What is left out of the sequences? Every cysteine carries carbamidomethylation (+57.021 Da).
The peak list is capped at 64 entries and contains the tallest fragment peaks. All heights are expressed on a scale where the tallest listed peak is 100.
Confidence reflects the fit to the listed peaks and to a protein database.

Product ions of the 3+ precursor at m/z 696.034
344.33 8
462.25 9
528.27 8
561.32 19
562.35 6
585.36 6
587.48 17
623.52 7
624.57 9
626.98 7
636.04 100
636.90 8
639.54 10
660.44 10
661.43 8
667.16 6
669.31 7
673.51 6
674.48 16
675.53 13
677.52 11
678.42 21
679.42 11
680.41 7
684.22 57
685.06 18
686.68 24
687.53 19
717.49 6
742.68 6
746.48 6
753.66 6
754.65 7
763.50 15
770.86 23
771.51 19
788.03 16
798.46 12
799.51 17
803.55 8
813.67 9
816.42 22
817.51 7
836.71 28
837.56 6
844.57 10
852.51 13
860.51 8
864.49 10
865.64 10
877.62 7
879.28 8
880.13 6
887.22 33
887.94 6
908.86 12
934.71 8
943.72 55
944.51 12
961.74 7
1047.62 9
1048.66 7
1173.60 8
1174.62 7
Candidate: SILTMGVNPPESWLVESVK (very high)
Modified residues: none | Chemical formula: C94H152N22O29S | Theoretical neutral mass: 2085.0816 Da | Bond coverage: 12 of 18 | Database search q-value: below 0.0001 | Order taken from the database: S1-I2, V7-N8, P10-S12, S17-K19
Ion assignments: 462.25 [y4], 561.32 [y5], 674.48 [y6], 860.51 [y7], 1173.60 [y10], 587.48 [y10^2], 636.04 [y11^2], 742.68 [y13^2], 770.86 [y14^2], 836.71 [y15^2], 887.22 [y16^2], 943.72 [y17^2], 816.42 [b8], 763.50 [b14^2], 877.62 [b16^2], 528.27 [b5-H2O], 585.36 [b6-H2O], 798.46 [b8-H2O], 562.35 [y5 iso1], 817.51 [b8 iso1]

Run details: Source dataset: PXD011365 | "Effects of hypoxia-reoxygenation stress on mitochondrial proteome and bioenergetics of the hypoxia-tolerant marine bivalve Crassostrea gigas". This sample is of Magallana gigas origin. The sample: material: gill mitochondria; extract: phosphoprotein-enriched mitochondrial proteins. The proteins were cleaved with trypsin. Expect fragment mass errors of up to 0.5 m/z.